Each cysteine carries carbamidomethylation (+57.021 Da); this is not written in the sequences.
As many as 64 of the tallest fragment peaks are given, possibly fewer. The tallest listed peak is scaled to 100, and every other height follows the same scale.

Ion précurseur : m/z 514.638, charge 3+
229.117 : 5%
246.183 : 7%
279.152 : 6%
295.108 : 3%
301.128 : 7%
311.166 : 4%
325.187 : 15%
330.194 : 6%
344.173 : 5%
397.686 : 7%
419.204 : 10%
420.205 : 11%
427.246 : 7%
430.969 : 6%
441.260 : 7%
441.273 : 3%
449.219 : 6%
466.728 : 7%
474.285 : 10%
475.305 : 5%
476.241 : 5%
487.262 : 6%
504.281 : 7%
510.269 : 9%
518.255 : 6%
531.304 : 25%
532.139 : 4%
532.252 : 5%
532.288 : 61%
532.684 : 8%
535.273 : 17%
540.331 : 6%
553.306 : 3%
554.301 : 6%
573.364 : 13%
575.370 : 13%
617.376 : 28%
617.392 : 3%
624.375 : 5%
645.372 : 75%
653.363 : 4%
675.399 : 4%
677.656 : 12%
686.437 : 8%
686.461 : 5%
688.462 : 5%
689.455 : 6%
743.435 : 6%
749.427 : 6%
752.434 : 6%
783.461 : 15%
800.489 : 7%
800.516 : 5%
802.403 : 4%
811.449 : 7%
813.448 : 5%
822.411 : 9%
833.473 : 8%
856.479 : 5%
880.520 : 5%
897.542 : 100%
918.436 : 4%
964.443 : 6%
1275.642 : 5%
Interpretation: RFDLIPNLVEVVK 0.99
Molecular formula: C72H120N18O19; Share of listed intensity explained: 53%; Source protein: LemA protein (SAMN05444388_106140, A0A1M5Q0B3); Residues: 43-55; Residues the ladder does not order: R1-D3, E10-V11, V12-K13
Peak labels:
229.117 → internal DL
246.183 → y2+
325.187 → internal IPN
419.204 → b3+
441.273 → internal LVEV
474.285 → y4+
532.288 → b4+
573.364 → y5+
617.376 → a5+
645.372 → b5+
686.437 → y6+
783.461 → y7-NH3+
800.489 → y7+
856.479 → b7+
880.520 → y8-NH3+
897.542 → y8+

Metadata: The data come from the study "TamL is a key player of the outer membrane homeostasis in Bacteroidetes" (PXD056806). Material from Flavobacterium johnsoniae was analysed. Sample details: medium: CYE medium. For digestion, trypsin was used. Instrument: timsTOF Pro.